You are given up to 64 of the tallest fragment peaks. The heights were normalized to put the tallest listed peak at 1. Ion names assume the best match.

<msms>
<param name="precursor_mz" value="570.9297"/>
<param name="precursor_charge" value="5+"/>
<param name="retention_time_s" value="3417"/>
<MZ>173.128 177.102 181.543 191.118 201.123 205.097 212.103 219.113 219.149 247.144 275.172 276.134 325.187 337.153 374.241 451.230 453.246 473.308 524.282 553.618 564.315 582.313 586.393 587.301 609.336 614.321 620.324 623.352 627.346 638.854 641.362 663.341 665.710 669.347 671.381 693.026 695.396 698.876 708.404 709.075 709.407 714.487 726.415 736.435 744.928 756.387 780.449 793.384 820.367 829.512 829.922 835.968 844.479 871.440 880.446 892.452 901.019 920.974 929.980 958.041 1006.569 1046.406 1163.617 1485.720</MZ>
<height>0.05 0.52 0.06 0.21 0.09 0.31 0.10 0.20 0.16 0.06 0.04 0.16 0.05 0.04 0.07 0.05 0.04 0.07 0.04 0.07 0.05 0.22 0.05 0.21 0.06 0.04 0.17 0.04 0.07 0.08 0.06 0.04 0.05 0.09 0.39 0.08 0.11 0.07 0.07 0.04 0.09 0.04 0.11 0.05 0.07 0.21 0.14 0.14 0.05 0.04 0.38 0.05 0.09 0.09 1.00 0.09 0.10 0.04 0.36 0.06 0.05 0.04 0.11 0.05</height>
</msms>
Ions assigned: 173.128 is a2, 201.123 is b2, 325.187 is int LPN, 453.246 is int PNIQ, 524.282 is int PNIQA, 582.313 is y9^2, 609.336 is b7-18, 623.352 is int PNIQAV, 627.346 is b7, 638.854 is y10^2, 671.381 is y17^3, 695.396 is y11^2, 708.404 is b8-18, 709.075 is y18^3, 709.407 is y18^3 isotope, 726.415 is b8, 744.928 is y12^2, 780.449 is y13^2, 835.968 is y14-17^2, 844.479 is y14^2, 901.019 is y15^2, 958.041 is y16^2, 1006.569 is y17^2, 1163.617 is y9
Match: VTIAQGGVLPNIQAVLLPKK(+72.02)TESHHK
Est. probability: 0.15
Alternative assignments: VTIAQGGVLPNIQAVLLPKKTESHHK(+72.02), probability 0.10; VTIAQGGVLPNIQAVLLPK(+72.02)KTESHHK, probability 0.10; none of these, probability 0.65
The fragments leave the site open.
Observed mass: 2849.612 Da

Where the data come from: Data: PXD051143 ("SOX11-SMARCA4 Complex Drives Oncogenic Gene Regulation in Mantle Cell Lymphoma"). Species of origin: Homo sapiens. Experimental condition: strain: JVM2; material: nuclear protein extract; genotype: BioID2 only (control); treatment: doxycycline 0.1 ug/mL and biotin 50 uM; time: 24 h; extract: streptavidin pull-down of biotinylated proteins. Proteolysis was carried out with trypsin. MS2 spectra: HCD, acquired on Orbitrap Fusion Lumos.